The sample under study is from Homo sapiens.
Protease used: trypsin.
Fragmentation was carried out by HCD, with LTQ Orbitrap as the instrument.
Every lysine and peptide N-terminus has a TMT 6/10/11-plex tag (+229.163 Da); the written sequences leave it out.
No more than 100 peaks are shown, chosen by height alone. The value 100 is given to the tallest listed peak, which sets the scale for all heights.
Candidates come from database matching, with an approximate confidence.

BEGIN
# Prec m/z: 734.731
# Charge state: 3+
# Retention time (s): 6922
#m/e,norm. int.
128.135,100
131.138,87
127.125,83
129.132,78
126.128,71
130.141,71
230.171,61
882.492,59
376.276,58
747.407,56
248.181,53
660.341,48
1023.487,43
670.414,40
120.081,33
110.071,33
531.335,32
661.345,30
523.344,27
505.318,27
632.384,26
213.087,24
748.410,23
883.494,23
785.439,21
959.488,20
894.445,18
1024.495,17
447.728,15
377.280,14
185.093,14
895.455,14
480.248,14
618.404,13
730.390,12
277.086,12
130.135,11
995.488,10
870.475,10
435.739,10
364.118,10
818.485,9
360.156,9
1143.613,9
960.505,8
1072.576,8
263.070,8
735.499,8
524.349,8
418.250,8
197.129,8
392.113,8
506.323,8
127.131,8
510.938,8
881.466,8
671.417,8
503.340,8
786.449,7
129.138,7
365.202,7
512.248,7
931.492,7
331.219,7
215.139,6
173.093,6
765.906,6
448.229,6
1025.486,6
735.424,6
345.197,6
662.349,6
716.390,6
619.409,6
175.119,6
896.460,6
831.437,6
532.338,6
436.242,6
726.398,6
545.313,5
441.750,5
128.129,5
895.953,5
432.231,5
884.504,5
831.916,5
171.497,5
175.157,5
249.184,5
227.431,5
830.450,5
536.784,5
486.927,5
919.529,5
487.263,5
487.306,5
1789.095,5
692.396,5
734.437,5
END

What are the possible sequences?
* TSITDM[+15.9949]ELALPDFFK (0.99)

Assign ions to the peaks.
120.081,immonium F
126.128,tag reporter
127.125,tag reporter
127.131,tag reporter
128.129,tag reporter
128.135,tag reporter
129.132,tag reporter
129.138,tag reporter
130.135,tag reporter
130.141,tag reporter
131.138,tag reporter
230.171,intact tag
331.219,b1
360.156,PDF internal
364.118,TDM[+15.9949] internal
376.276,y1
377.280,y1 isotope
392.113,DM[+15.9949]E internal
418.250,b2
441.750,y5++
503.340,a3
523.344,y2
524.349,y2 isotope
531.335,b3
532.338,b3 isotope
632.384,b4
670.414,y3
671.417,y3 isotope
747.407,b5
748.410,b5 isotope
785.439,y4
786.449,y4 isotope
830.450,b6-CH4SO
882.492,y5
883.494,y5 isotope
884.504,y5 2nd isotope
894.445,b6
895.455,b6 isotope
896.460,b6 2nd isotope
959.488,b7-CH4SO
995.488,a7
1023.487,b7
1024.495,b7 isotope
1072.576,b8-CH4SO
1143.613,b9-CH4SO

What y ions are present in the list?
y1, y2, y3, y4 and y5.